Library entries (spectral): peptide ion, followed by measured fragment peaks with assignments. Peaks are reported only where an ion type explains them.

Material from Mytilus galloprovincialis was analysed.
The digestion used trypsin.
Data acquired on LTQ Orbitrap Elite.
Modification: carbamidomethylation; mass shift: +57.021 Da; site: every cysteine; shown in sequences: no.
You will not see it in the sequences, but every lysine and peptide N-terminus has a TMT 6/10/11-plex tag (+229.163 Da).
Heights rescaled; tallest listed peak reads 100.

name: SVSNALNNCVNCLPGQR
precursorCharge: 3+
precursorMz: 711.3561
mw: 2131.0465
msms:
  101.0710: 4  # imm. Q
  133.0430: 8  # imm. C(cam)
  175.1189: 12  # y1
  229.0926: 3  # int. NN
  230.1703: 24  # cleaved tag
  275.0806: 7  # int. NC
  283.1407: 7  # int. PGQ
  286.1510: 3  # y2-NH3
  317.2021: 8  # b1
  343.1729: 3  # y3-NH3
  360.1983: 5  # y3
  374.1471: 5  # int. NCV
  388.1635: 3  # int. NCL
  388.2759: 5  # a2
  416.2712: 12  # b2
  440.2255: 24  # y4-NH3
  457.2515: 57  # y4
  485.2905: 4  # b3-H2O
  503.3022: 12  # b3
  553.3093: 3  # y5-NH3
  570.3353: 12  # y5
  589.3507: 7  # a4
  599.3333: 4  # b4-H2O
  617.3452: 72  # b4
  660.3867: 32  # a5
  671.3599: 4  # b5-NH3
  688.3828: 100  # b5
  730.3637: 18  # y6
  801.4672: 33  # b6
  827.3808: 6  # y7-NH3
  844.4106: 55  # y7
  915.5085: 22  # b7
  943.4775: 30  # y8
  1029.5503: 11  # b8
  1103.5051: 13  # y9
  1217.5417: 10  # y10
Posterior probability: 99%

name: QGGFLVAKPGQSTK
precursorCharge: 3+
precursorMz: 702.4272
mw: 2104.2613
msms:
  230.1700: 79  # cleaved tag
  330.2349: 8  # a1
  358.2297: 11  # b1
  477.3232: 14  # y2
  564.3553: 7  # y3
  619.3412: 21  # b4
  704.4298: 20  # a5
  732.4248: 41  # b5
  749.4375: 20  # y5
  831.4919: 20  # b6
  846.4875: 100  # y6
  902.5288: 23  # b7
Posterior probability: 99%

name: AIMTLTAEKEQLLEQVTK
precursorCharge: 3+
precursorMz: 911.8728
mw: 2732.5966
msms:
  102.0544: 9  # imm. E
  230.1696: 100  # cleaved tag
  273.2116: 16  # a1
  301.2067: 33  # b1
  376.2748: 25  # y1
  386.2960: 9  # a2
  414.2906: 39  # b2
  477.3232: 17  # y2
  545.3291: 15  # b3
  576.3899: 18  # y3
  646.3807: 34  # b4
  704.4465: 18  # y4
  759.4639: 10  # b5
  833.4933: 41  # y5
  860.5100: 11  # b6
  946.5701: 19  # y6
  1059.6631: 12  # y7
  1187.7089: 13  # y8
  1316.7502: 14  # y9
Posterior probability: 99%